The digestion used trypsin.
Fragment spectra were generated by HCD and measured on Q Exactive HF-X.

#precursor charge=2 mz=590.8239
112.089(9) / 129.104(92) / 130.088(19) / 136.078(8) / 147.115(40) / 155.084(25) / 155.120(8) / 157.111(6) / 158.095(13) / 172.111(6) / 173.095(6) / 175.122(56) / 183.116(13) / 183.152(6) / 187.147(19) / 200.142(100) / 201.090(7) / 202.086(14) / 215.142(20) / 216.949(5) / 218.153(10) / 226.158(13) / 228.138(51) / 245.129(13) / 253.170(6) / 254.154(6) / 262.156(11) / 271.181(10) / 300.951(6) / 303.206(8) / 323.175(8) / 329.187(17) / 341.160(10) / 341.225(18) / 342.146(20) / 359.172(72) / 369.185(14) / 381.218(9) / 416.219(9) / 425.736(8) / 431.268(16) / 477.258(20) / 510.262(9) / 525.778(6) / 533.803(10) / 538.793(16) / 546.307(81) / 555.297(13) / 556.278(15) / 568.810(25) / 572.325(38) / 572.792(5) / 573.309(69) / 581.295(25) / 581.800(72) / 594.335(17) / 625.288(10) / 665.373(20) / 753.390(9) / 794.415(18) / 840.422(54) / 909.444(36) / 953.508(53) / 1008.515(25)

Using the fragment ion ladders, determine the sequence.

Precursor m/z 590.8239, charge 2+, neutral mass 1179.633 Da.

Take water plus a proton (19.018) as the start and read the y series from the C-terminus:
y1 147.115: +128.097 = K
y2 218.153: +71.038 = A
y3 381.218: +163.065 = Y
y4 510.262: +129.044 = E
y5 625.288: +115.026 = D
y6 753.390: +128.102 = K
y7 840.422: +87.032 = S
y8 953.508: +113.086 = L/I
How far from the last y ion to MH+? 227.13 = possibly A + R, or L/I + N, or Q + V

b ions read from the N-terminal end; the starting point is a proton (1.007):
b2 228.138: +227.131 = possibly A + R, or L/I + N, or Q + V
b3 341.225: +113.087 = L/I

Combined: [gap 227.131]LSKDEYAK. These steps give only the mass of each gap. L is written for L/I.

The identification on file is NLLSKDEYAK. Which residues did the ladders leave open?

227.131: NL, 227.127 by calculation
The peptide's calculated mass is 1179.614 Da.

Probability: 0.99
Peak annotations: y1 +K (147.115) | y2 +A (218.153) | y3 +Y (381.218) | y4 +E (510.262) | y5 +D (625.288) | y6 +K (753.390) | y7 +S (840.422) | y8 +L (953.508) | y8²⁺ (477.258) | y9²⁺ +L (533.803) | b2 +NL (228.138) | b3 +L (341.225) | y1-H2O (129.104) | y1-NH3 (130.088) | a2 (200.142) | imm(Y) (136.078)